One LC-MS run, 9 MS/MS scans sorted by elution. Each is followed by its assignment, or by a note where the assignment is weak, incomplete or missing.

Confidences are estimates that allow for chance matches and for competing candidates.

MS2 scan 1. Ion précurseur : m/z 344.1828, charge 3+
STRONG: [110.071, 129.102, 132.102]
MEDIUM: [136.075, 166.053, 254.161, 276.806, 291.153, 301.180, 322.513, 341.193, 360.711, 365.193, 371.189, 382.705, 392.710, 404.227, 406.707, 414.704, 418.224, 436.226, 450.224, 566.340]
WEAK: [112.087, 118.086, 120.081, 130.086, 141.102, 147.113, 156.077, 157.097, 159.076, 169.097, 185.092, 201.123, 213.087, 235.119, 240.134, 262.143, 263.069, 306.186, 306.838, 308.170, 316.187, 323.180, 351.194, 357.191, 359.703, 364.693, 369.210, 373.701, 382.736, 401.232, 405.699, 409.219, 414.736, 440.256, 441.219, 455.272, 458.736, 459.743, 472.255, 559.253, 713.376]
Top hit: SPRPKM[Oxidation]DAI
Estimated probability: 99%
Formula: C43H75N13O14S; Cleavages seen: 7 of 8; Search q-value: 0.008; Taxon: Homo sapiens; Order not shown by the fragments: P4-K5
Assigned peaks:
imm R-NH3	112.087
y1	132.102
a2	157.097
b2	185.092
b3-H2O	323.180
b3	341.193
b6++	357.191
b7-H2O++	405.699
b7++	414.704
y8-CH4SO++	440.256
b8-H2O++	441.219
b8++	450.224
y8++	472.255
int PKM[Oxidation]DA	559.253
b5	566.340
b6	713.376

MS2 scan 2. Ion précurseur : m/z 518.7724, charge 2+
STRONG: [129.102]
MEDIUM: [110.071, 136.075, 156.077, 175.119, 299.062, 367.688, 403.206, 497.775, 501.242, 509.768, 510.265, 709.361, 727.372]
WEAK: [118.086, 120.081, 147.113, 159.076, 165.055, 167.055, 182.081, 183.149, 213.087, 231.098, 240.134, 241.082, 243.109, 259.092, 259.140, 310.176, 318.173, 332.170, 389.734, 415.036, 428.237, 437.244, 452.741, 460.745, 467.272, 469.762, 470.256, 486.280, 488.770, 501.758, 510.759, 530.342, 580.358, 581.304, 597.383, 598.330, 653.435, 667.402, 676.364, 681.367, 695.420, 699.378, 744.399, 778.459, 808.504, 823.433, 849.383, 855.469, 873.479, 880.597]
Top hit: EELRAQKY
Estimated probability: 90%
Formula: C45H73N13O15; Cleavages seen: 3 of 7; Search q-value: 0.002; Taxon: Homo sapiens; Order not shown by the fragments: L3-Q6
Assigned peaks:
imm Y	136.075
y1	182.081
a2	231.098
b2-H2O	241.082
b2	259.092
y2	310.176
y6++	389.734
b7++	428.237
precursor-H2O++	509.768
precursor-NH3++	510.265
b5-H2O	581.304
a6	699.378
b6-H2O	709.361
b6	727.372
y6	778.459
b7	855.469

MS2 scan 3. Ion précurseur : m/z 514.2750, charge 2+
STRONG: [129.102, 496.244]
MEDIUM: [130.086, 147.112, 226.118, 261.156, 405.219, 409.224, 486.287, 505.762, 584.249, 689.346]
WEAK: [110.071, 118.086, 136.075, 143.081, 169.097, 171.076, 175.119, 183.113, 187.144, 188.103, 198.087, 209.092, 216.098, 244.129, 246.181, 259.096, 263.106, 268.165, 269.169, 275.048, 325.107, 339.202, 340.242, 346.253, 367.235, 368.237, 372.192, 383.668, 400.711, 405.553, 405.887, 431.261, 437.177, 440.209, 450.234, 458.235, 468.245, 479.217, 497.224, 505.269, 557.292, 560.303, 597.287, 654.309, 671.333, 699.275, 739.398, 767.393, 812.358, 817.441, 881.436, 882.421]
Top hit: [Gln->pyro-Glu]-QVKEEGINK
Estimated probability: 99%
Formula: C44H74N12O16; Cleavages seen: 7 of 8; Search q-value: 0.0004; Taxon: Homo sapiens; Order not shown by the fragments: Q1-V2
Assigned peaks:
y1-H2O	129.102
y1-NH3	130.086
y1	147.112
a2	183.113
y2-NH3	244.129
y2	261.156
b3	339.202
y7-NH3++	400.711
y7++	409.224
y4	431.261
b4-H2O	450.234
b4	468.245
precursor-H2O++	505.269
precursor-NH3++	505.762
y5	560.303
b5	597.287
b6	654.309
y6-H2O	671.333
y6	689.346
a7	739.398
b7	767.393
y7	817.441
b8	881.436

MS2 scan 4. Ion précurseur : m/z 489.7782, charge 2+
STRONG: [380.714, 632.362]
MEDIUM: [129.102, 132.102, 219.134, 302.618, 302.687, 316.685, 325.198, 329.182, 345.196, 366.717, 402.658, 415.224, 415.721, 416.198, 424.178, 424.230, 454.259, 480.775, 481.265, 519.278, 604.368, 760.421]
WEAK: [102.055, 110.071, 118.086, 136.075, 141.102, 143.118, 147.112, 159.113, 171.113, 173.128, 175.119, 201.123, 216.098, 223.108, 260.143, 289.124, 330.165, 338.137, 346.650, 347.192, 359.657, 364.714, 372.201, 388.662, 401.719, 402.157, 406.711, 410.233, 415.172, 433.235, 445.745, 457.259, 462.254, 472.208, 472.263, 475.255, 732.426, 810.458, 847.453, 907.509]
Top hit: APRHGLQSL
Estimated probability: 99%
Formula: C42H71N15O12; Cleavages seen: 8 of 8; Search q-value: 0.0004; Taxon: Homo sapiens; Order not shown by the fragments: none
Assigned peaks:
imm H	110.071
y1	132.102
a2	141.102
int GL-CO	143.118
int GL	171.113
y2-H2O	201.123
int QS	216.098
y2	219.134
b5++	260.143
b6++	316.685
b3	325.198
y3-H2O	329.182
y3-NH3	330.165
y3	347.192
b7-NH3++	372.201
b7++	380.714
b8-H2O++	415.224
b8-NH3++	415.721
b8++	424.230
y8-NH3++	445.745
y8++	454.259
b4	462.254
precursor-H2O++	480.775
precursor-NH3++	481.265
b5	519.278
a6	604.368
b6	632.362
a7	732.426
b7	760.421
y7	810.458
b8	847.453
y8	907.509

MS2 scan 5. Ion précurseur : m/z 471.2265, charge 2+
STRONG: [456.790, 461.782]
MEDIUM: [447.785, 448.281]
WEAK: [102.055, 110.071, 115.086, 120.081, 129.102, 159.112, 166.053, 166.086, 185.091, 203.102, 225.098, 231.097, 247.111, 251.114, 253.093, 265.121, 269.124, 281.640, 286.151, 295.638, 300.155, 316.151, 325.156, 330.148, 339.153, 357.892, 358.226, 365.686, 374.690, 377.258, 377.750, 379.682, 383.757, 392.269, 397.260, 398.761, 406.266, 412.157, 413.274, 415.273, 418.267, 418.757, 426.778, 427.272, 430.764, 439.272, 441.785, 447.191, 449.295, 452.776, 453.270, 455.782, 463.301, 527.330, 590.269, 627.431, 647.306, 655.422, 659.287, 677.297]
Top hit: DHVTHSVF
Estimated probability: 40%
Assigned peaks:
imm H	110.071
imm F	120.081
y1	166.086
a2	225.098
b2	253.093
b5++	295.638
b6-H2O++	330.148
b6++	339.153
b7-H2O++	379.682
b5	590.269
b6-H2O	659.287
b6	677.297

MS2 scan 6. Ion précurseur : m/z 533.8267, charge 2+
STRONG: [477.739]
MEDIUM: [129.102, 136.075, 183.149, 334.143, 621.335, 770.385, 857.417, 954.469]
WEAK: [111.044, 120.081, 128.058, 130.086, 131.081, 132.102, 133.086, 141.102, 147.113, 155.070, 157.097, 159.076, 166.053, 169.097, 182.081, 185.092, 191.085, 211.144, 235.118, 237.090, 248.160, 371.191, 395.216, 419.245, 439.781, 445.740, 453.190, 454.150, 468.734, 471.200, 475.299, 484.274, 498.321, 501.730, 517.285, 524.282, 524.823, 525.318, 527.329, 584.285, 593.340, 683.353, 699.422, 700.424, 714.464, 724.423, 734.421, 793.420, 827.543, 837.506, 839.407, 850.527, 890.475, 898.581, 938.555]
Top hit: KTLYTLVTK
Estimated probability: 90%
Formula: C50H87N11O14; Cleavages seen: 5 of 8; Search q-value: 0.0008; Taxon: Homo sapiens; Order not shown by the fragments: Y4-V7
Assigned peaks:
y1-H2O	129.102
y1-NH3	130.086
imm Y	136.075
y1	147.113
y2	248.160
precursor-H2O++	524.823
precursor-NH3++	525.318
y6	724.423
y7	837.506
y8	938.555
Probably mixed in: IPSSVIHPAM[Oxidation], charge 2, m/z 534.28; its peaks: y1 166.053, b2 211.144, y2 237.090, y3 334.143, y4 471.200, b5 484.274, y5 584.285, y6 683.353, b7 734.421, y7 770.385, y8 857.417, y9 954.469

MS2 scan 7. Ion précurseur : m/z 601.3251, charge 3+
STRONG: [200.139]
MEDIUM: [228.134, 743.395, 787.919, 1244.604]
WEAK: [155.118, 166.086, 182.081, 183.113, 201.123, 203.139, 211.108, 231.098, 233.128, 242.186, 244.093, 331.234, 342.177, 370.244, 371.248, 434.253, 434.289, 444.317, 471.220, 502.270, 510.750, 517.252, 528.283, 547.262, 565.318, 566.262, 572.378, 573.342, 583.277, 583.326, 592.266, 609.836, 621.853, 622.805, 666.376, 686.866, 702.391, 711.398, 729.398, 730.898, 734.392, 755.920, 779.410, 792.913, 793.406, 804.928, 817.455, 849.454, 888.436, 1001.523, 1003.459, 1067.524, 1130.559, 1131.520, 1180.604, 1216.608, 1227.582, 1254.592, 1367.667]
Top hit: NINEIRQM[Oxidation]SGAQIKIA
Estimated probability: 99%
Formula: C75H132N24O25S; Cleavages seen: 8 of 15; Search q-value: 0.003; Taxon: Homo sapiens; Order not shown by the fragments: N1-I2, R6-A11, I15-A16
Assigned peaks:
a2	200.139
y2	203.139
b2-NH3	211.108
b2	228.134
int IK	242.186
int NE	244.093
y3	331.234
b3	342.177
int QIK	370.244
y4	444.317
b4	471.220
y5	572.378
y11++	609.836
y12++	666.376
y13++	730.898
y14-CH4SO++	755.920
y14-NH3++	779.410
y14++	787.919

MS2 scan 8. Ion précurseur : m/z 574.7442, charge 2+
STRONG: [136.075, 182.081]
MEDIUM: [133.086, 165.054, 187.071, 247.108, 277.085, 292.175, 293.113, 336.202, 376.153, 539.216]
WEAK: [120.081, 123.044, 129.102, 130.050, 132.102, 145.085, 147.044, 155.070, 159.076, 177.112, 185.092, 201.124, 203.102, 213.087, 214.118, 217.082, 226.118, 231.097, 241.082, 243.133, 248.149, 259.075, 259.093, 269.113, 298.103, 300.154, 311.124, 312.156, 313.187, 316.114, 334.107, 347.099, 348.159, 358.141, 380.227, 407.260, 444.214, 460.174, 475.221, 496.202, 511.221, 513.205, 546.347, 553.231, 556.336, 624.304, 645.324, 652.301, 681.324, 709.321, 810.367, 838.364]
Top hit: M[Oxidation]EVYLGEEY
Estimated probability: 99%
Formula: C51H73N9O19S; Cleavages seen: 7 of 8; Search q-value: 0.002; Taxon: Homo sapiens; Order not shown by the fragments: M1-E2
Assigned peaks:
imm Y	136.075
int GE-CO	159.076
y1	182.081
int GE	187.071
b2-CH4SO	213.087
int EE-CO	231.097
int EE-H2O	241.082
b2-H2O	259.075
int EE	259.093
b2	277.085
y2-H2O	293.113
int GEE-H2O	298.103
int LGE	300.154
y2	311.124
b3-CH4SO	312.156
int GEE	316.114
a3	348.159
b3-H2O	358.141
b3	376.153
b4-CH4SO	475.221
a4	511.221
b4	539.216
a5	624.304
b6-CH4SO	645.324
b5	652.301
a6	681.324
b6	709.321
a7	810.367
b7	838.364

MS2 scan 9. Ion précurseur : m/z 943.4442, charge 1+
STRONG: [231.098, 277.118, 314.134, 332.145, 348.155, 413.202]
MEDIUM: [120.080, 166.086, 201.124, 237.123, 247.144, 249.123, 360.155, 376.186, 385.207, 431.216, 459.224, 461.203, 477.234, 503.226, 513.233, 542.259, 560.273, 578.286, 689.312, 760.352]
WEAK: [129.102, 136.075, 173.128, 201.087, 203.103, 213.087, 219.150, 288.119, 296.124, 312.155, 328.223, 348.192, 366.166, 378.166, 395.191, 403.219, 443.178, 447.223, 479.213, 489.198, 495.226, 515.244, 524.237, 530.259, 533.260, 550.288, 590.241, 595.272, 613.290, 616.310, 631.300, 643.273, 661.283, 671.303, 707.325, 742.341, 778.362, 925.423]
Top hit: TETVFEAF
Estimated probability: 99%
Formula: C44H62N8O15; Cleavages seen: 6 of 7; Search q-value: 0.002; Taxon: Homo sapiens; Order not shown by the fragments: T1-E2
Assigned peaks:
imm F	120.080
y1	166.086
a2	203.103
b2	231.098
y2	237.123
b3	332.145
y3-H2O	348.155
int TVF	348.192
y3	366.166
int VFE	376.186
a4	403.219
b4-H2O	413.202
b4	431.216
int VFEA	447.223
int ETVF	477.234
y4-H2O	495.226
y4	513.233
a5	550.288
b5-H2O	560.273
b5	578.286
b6-H2O	689.312
b6	707.325
b7-H2O	760.352
b7	778.362
precursor-H2O	925.423

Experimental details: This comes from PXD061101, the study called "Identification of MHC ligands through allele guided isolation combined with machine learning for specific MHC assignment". The sample under study is from Homo sapiens. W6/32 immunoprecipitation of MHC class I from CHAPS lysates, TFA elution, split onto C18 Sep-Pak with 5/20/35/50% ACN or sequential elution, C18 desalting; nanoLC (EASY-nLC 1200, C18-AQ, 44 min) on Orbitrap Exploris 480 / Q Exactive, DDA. Recorded for this sample: strain: LP-1; material: cell line MHC class I immunopeptides; extract: 20% acetonitrile C18 elution. These peptides were analyzed without prior protease digestion. Note that fragmentation was by HCD.